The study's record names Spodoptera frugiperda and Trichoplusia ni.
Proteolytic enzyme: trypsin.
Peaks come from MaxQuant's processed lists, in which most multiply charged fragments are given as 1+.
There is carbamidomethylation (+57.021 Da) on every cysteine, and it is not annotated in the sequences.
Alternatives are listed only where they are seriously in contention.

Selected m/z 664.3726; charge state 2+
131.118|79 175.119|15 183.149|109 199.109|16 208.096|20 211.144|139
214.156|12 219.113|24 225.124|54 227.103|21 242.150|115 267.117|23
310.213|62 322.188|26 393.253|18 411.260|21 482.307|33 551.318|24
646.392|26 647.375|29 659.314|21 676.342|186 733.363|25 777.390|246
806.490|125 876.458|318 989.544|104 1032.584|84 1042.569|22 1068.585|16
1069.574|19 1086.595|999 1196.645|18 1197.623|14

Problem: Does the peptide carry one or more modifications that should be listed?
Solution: No modifications to list.

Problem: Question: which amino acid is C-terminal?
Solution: Arginine, R.

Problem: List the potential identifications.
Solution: LQPLVTPQEFR - 99%

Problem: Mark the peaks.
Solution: y1 at 175.12; int PL-CO at 183.15; int TP at 199.11; int PL at 211.14; a2 at 214.16; b2-NH3 at 225.12; b2 at 242.15; int PLV at 310.21; y2 at 322.19; int PLVT at 411.26; y5-NH3 at 659.31; y5 at 676.34; y6 at 777.39; y7 at 876.46; y8 at 989.54; y9-H2O at 1068.59; y9-NH3 at 1069.57; y9 at 1086.60; y10-H2O at 1196.65; y10-NH3 at 1197.62

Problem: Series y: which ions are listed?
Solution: y1, y2, y5, y6, y7, y8 and y9.

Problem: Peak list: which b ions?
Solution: b2.

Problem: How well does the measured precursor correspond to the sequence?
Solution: The calculated m/z is 664.3721, so the error is +0.8 ppm.